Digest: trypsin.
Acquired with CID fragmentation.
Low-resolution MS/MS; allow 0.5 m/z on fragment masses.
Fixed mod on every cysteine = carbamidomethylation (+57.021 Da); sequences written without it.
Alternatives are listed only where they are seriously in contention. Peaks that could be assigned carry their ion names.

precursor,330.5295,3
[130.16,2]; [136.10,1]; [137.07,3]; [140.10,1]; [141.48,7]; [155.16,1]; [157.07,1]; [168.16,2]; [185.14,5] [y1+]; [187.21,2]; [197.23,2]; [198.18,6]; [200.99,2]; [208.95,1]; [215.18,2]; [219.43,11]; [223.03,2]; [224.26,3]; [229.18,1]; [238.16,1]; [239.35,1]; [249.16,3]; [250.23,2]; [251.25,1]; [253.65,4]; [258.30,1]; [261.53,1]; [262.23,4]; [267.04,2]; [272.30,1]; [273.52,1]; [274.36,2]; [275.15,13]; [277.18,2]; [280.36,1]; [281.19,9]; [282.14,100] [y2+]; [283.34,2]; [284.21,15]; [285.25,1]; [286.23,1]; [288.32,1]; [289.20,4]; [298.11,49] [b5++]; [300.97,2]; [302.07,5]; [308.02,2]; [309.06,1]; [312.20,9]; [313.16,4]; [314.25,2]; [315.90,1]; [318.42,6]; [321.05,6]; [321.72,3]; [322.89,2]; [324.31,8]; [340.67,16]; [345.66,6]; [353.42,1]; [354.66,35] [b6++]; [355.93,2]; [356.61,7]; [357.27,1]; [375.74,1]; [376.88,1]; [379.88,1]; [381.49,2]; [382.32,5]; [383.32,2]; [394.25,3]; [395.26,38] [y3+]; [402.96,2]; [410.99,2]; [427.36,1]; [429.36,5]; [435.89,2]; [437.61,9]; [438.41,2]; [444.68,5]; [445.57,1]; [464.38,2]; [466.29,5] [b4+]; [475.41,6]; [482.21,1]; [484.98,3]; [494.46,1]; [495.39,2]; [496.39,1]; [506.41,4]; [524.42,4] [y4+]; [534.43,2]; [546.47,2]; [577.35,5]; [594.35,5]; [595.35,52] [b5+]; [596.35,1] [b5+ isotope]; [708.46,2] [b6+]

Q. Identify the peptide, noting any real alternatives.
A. TK(+8.01)DIEIPR(+10.01)
Estimated probability: 99%

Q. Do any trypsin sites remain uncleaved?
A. No missed sites.